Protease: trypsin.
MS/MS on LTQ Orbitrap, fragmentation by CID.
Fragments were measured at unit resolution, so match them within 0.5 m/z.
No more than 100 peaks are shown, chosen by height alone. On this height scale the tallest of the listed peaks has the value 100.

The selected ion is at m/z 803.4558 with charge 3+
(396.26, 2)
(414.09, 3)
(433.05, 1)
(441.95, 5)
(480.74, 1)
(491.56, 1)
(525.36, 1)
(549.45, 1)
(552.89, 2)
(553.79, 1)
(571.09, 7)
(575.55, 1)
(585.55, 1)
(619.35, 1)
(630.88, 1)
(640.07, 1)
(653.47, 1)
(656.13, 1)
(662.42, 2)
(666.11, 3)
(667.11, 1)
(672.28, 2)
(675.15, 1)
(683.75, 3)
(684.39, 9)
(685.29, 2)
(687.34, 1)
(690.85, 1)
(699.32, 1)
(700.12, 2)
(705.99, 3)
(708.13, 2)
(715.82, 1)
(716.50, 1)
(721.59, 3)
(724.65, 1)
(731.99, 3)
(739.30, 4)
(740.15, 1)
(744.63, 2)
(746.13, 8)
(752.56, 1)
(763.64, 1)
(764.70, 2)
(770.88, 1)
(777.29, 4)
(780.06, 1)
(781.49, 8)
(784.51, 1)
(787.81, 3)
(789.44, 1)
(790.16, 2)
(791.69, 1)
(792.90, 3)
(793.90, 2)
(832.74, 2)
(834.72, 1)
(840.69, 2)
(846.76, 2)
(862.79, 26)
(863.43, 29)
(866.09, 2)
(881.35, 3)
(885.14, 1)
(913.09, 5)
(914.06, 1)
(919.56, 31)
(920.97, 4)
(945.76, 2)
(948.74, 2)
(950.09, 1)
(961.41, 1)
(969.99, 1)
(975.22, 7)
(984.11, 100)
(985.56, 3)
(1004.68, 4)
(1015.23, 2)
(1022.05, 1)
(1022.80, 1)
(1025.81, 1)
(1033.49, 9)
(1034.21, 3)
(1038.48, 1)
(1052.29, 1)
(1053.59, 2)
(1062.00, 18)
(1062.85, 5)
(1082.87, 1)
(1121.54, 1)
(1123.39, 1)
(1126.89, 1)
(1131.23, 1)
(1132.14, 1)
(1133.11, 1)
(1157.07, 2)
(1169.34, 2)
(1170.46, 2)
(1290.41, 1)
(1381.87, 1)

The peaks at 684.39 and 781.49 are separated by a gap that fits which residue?
The separation is 97.10, consistent with proline (P) at residue mass 97.05.

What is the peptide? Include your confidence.
GDLGVEIPTEEVPIAQKMLIKK - 99%

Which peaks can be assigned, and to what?
684.39,b7
685.29,b7 M+1
746.13,y20 3+
781.49,b8
863.43,y15 2+
919.56,y16 2+
984.11,y17 2+
1033.49,y18 2+
1062.00,y19 2+

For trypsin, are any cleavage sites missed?
2, namely after K17 and K21.

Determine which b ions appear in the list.
b7 and b8.

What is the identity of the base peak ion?
The signal at m/z 984.11 corresponds to y17 2+, namely the last 17 residues (EIPTEEVPIAQKMLIKK), charge 2+.